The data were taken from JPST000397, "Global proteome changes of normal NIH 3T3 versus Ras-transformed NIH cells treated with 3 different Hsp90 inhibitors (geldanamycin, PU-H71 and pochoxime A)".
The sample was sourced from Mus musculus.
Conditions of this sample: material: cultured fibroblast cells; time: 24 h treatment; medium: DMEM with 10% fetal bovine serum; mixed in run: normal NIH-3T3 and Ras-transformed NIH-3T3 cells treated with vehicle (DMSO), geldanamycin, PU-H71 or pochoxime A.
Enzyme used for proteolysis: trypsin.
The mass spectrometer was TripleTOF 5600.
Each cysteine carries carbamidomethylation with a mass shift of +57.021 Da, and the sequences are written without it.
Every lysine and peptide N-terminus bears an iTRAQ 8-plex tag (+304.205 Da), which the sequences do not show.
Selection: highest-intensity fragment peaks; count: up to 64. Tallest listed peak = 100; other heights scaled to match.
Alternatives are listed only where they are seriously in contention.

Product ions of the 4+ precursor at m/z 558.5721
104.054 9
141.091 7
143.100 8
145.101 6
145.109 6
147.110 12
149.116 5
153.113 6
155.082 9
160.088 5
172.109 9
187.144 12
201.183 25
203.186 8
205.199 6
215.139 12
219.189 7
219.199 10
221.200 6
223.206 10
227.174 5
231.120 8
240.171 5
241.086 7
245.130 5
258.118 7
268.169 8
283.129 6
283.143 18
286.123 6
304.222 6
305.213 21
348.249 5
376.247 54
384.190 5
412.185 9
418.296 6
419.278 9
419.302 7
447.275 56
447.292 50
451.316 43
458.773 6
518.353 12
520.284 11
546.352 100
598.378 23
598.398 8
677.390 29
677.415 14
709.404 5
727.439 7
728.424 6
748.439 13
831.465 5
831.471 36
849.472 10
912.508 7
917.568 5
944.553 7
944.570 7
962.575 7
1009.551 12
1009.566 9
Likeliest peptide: AAVMATLLFPGQEFK
Match confidence: very high
Monoisotopic mass: 2230.2645 Da
Error: -2.3 ppm
Bond coverage: 12 of 14
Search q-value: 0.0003
Observed mass: 2230.259 Da
Identified fragments: 451.316 [y1] | 598.378 [y2] | 727.439 [y3] | 912.508 [y5] | 1009.566 [y6] | 376.247 [b1] | 447.292 [b2] | 546.352 [b3] | 677.390 [b4] | 748.439 [b5] | 849.472 [b6] | 962.575 [b7] | 831.471 [b6-H2O] | 944.553 [b7-H2O] | 348.249 [a1] | 518.353 [a3] | 155.082 [int PG] | 187.144 [int TL-CO] | 215.139 [int TL] | 227.174 [int LL] | 245.130 [int FP] | 104.054 [immonium M] | 305.213 [cleaved tag]